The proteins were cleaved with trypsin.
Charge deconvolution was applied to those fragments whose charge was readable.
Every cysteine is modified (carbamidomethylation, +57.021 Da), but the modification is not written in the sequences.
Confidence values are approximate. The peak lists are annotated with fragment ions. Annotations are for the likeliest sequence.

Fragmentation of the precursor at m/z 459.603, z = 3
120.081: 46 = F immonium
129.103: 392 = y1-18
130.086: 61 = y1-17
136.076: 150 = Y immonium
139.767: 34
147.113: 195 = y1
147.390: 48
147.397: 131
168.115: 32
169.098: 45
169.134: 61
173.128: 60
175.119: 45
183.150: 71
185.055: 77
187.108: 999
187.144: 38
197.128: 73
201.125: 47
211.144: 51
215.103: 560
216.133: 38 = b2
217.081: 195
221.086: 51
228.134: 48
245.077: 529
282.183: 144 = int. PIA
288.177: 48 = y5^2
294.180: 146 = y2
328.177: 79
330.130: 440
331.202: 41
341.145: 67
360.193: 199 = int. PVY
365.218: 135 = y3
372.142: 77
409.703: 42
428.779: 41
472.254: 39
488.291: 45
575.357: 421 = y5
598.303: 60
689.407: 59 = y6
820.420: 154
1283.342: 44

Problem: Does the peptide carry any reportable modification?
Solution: No, none to report.

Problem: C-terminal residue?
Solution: Lysine, i.e. K.

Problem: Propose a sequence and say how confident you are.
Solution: SKPVYLNPIAFK
Confidence: 0.99

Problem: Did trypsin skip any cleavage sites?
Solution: None were missed.

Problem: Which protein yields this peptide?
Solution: C-type lectin domain-containing protein 180-like isoform X1 (LOC113494897, A0A7E5VLP3, Trichoplusia ni), residues 324 to 335.